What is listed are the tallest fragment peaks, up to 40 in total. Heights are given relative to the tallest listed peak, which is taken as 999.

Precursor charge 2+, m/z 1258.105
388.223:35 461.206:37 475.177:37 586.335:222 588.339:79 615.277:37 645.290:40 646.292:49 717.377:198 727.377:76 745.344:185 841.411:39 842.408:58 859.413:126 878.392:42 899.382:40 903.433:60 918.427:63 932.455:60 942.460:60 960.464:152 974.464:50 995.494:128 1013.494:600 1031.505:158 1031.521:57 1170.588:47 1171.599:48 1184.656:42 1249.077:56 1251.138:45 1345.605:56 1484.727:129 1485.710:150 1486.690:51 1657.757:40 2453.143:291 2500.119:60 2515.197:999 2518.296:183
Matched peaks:
y5	586.34
y6 +M	717.38
y8 +GE	903.43
y9 +A	974.46
y11 +PV	1170.59
y14 +PGC[+57.0215]	1484.73
b6	645.29
b8 +TL	859.41
b9 +T	960.46
b10 +A	1031.51
b13 +PGC[+57.0215]	1345.61
b8-H2O	841.41
b9-H2O	942.46
b10-H2O	1013.49
prec-H2O^2+	1249.08
prec	2515.20
internal-IDMT	461.21
y11 13C	1171.60
Rank 1: DVAIDMTLTAPGC[+57.0215]PVAGEMPGWVK
P(correct): 0.90
Molecular formula: C110H175N27O34S3 | Calculated mass: 2514.1957 Da | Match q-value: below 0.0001 | Protein match: FeS assembly SUF system protein (CCNA_01935, A0A0H3C9H0) | Location: 57-80 | Protein's organism: Caulobacter vibrioides | Precursor neutral mass: 2514.195 Da

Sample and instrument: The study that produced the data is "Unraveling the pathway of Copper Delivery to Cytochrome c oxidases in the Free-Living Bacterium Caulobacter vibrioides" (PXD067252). Species: Caulobacter vibrioides NA1000. Experimental condition: strain: NA1000; material: whole cells. Proteolysis: trypsin. Spectra from timsTOF Pro.